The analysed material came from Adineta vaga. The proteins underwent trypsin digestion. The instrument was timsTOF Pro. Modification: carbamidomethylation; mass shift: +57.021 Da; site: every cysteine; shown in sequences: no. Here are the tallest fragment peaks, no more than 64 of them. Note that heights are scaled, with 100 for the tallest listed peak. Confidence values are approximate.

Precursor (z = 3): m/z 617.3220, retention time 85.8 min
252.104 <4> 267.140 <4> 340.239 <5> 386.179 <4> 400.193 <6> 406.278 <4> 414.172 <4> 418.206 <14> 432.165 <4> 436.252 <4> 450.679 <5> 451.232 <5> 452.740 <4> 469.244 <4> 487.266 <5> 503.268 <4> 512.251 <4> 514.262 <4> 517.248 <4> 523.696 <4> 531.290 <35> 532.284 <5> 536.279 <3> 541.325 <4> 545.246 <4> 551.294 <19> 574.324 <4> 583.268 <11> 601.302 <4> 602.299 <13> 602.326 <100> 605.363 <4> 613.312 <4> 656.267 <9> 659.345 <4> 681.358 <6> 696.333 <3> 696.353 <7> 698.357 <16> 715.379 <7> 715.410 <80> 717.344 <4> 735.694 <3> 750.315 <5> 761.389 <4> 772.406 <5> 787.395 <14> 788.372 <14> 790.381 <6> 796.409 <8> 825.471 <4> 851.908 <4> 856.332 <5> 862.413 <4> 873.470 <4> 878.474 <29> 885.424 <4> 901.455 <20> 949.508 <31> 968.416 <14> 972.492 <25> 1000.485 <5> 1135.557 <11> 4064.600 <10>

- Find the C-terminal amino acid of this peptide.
  R, arginine.

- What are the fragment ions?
  418.21 y3, 531.29 y4, 602.33 y5, 715.41 y6, 878.47 y7, 949.51 y8, 602.30 b5, 788.37 b6, 901.46 b7, 451.23 b7^2+, 972.49 b8, 1135.56 b9, 400.19 y3-H2O, 514.26 y4-NH3, 681.36 y11-H2O^2+, 386.18 b6-NH3^2+, 772.41 b13-H2O^2+, 873.47 a7, 487.27 KLNM internal

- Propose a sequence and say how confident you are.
  DKLNMWIAYLALENR
Chance of being right: 90%

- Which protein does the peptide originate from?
  S1 motif domain-containing protein (EDS130_LOCUS7952, A0A813X210, Adineta ricciae), residues 1548 to 1562; number of other genes with the same peptide: 2.

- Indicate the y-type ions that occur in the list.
  y3, y4, y5, y6, y7 and y8.

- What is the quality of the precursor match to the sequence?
  Referenced to the computed m/z of 617.3258, the error is -6.2 ppm.